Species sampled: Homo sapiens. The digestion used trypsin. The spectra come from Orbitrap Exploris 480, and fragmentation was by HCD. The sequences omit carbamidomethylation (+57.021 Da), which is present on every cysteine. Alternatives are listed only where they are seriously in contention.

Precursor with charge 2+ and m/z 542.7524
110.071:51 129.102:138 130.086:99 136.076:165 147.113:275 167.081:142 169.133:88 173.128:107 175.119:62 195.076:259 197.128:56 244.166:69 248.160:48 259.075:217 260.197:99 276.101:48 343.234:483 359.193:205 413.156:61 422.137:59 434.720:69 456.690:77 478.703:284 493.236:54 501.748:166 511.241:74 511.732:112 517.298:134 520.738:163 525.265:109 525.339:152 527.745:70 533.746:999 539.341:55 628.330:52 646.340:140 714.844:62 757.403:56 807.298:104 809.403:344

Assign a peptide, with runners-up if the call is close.
QM[Oxidation]YEEQIK
Match probability: 99%

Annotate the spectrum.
[(147.11, "y1"), (260.20, "y2"), (517.30, "y4"), (646.34, "y5"), (809.40, "y6"), (276.10, "b2"), (129.10, "y1-H2O"), (130.09, "y1-NH3"), (628.33, "y5-H2O"), (259.08, "b2-NH3"), (422.14, "b3-NH3"), (807.30, "b6-H2O"), (533.75, "parent-H2O 2+"), (136.08, "Imm-Y")]